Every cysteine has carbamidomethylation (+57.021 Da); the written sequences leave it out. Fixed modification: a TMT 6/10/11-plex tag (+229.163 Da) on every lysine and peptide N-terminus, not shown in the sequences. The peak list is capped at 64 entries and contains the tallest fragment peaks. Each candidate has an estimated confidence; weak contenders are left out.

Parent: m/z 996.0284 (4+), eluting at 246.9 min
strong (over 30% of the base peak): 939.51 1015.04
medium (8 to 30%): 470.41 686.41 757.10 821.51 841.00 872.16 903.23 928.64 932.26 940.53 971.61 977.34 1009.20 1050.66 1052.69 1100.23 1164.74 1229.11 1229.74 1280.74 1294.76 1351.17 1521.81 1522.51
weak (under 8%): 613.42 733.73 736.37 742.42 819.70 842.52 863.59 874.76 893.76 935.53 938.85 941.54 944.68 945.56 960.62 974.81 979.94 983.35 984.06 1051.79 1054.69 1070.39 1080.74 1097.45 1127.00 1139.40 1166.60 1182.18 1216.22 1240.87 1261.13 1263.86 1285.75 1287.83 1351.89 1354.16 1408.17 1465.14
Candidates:
- LNIGDLQATKETIEDVEEMLNNLPGVTSVHSR [0.99]
Modifications: only the fixed ones
Chemical formula: C165[13C]8H288N44[15N]2O58S
Bonds covered: 17 of 31
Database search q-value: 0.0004
Protein match: 26S proteasome non-ATPase regulatory subunit 13 (Psmd13, B0BN93)
Position in protein: 123-154
Peak labels: 470.41 -> y9^2+, 686.41 -> y6, 742.42 -> b5, 757.10 -> b10^2+, 821.51 -> b11^2+, 842.52 -> y8, 872.16 -> b12^2+, 928.64 -> b13^2+, 939.51 -> y9, 940.53 -> y9 13C, 1015.04 -> b23^3+, 1050.66 -> b15^2+, 1052.69 -> y10, 1054.69 -> b8, 1100.23 -> b16^2+, 1164.74 -> b17^2+, 1166.60 -> y11, 1229.11 -> b18^2+, 1280.74 -> y12, 1294.76 -> b19^2+, 1351.17 -> b20^2+, 1521.81 -> b23^2+

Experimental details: Origin (species): Rattus norvegicus. Conditions of this sample: strain: Han Wistar (RjHan:WI); time: 12 weeks on diet; diet: CDAA and CSAA animals mixed in one TMT plex. Protein digestion was performed with trypsin. Acquired on Orbitrap Fusion Lumos with CID. Fragment m/z values are accurate only to about 0.5.